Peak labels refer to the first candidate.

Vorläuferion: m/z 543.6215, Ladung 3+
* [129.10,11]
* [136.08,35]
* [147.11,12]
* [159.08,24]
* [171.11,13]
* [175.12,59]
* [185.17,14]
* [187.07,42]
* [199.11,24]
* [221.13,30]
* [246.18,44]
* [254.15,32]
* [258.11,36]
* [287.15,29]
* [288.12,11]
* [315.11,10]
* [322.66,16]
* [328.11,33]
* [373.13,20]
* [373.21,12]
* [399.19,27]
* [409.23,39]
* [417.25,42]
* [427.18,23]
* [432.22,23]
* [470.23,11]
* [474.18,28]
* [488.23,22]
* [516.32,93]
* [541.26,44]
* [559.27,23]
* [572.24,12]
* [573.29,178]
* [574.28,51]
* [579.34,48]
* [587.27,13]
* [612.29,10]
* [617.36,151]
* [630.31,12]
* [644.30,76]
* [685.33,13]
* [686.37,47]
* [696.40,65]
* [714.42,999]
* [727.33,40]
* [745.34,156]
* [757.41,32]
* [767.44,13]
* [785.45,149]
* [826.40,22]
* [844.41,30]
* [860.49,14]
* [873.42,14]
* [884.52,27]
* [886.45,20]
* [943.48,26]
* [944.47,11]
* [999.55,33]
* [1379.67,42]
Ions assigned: 159.08 = b2, 171.11 = VA internal, 175.12 = y1, 187.07 = DA internal, 199.11 = PT internal, 254.15 = b3-H2O, 258.11 = DAA internal, 288.12 = TDA internal, 373.13 = DAAD internal, 373.21 = b4, 417.25 = y3, 470.23 = b5-H2O, 488.23 = b5, 516.32 = y4, 541.26 = b6-H2O, 559.27 = b6, 612.29 = b7-H2O, 617.36 = y5, 630.31 = b7, 696.40 = y6-H2O, 714.42 = y6, 727.33 = b8-H2O, 745.34 = b8, 767.44 = y7-H2O, 785.45 = y7, 826.40 = b9-H2O, 844.41 = b9, 884.52 = y8, 999.55 = y9
Hits: {"ASLTDAADVAPTVLER": "99%"}
Molecular formula: C69H117N19O26; Calculated mass: 1627.8417 Da; Source protein: Rho GTPase-activating protein 44-like isoform X1 (LOC113492030, A0A7E5V9Z6); Position in protein: 777-792; Organism: Trichoplusia ni; Neutral mass: 1627.843 Da; Stretches of unproven order: A1-S2, L3-T4, L14-E15

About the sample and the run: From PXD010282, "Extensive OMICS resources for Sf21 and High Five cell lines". Species in the dataset: Spodoptera frugiperda and Trichoplusia ni. Recorded for this sample: strain: High Five; material: cells; extract: tryptic peptides, high pH reversed-phase prefractionated; method: MaxQuant Andromeda peak list, HCD FTMS. Digest: trypsin. The peak lists were processed by MaxQuant, which moves fragments of known charge to their 1+ m/z.